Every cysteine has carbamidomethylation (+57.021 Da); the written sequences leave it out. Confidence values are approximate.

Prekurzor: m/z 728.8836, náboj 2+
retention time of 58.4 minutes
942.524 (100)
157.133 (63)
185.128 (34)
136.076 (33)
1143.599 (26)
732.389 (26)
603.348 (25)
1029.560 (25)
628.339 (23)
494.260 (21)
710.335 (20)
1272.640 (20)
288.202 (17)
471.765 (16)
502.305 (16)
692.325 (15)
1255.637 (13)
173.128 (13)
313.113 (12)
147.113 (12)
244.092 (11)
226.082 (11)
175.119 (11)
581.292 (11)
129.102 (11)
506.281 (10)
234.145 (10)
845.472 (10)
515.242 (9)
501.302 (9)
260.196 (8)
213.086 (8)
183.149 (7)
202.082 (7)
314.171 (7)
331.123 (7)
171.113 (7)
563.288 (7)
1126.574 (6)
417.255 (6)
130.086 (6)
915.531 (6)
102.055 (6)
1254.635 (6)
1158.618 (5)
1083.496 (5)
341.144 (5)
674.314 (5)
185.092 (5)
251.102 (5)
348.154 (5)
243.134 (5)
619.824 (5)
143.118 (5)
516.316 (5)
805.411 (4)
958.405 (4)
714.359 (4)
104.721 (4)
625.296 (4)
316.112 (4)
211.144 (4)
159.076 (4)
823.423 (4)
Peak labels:
175.119: y1 +R
288.202: y2 +I
516.316: y4 +VE
603.348: y5 +S
732.389: y6 +E
845.472: y7 +I
942.524: y8 +P
471.765: y8²⁺
1029.560: y9 +S
1143.599: y10 +N
1272.640: y11 +E
185.128: b2 +AI
314.171: b3 +E
515.242: b5 +NS
506.281: y9-H2O²⁺
1126.574: y10-NH3
1254.635: y11-H2O
157.133: a2
183.149: internal-PI-CO
185.092: internal-SP
202.082: internal-NS
211.144: internal-PI
226.082: internal-EN-H2O
243.134: internal-IE
244.092: internal-EN
313.113: internal-ENS-H2O
331.123: internal-ENS
102.055: Imm-E
Peptide call: AIENSPIESVEIR (99%)
Share of listed intensity explained: 60% | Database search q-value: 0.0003 | Taxon: Segatella baroniae | Order taken from the database: A1-I2, V10-E11

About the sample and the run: The sample comes from Segatella baroniae B14. Recorded for this sample: strain: B14; material: cells; medium: M2-B. Proteolysis: trypsin. Measured on Q Exactive HF (HCD).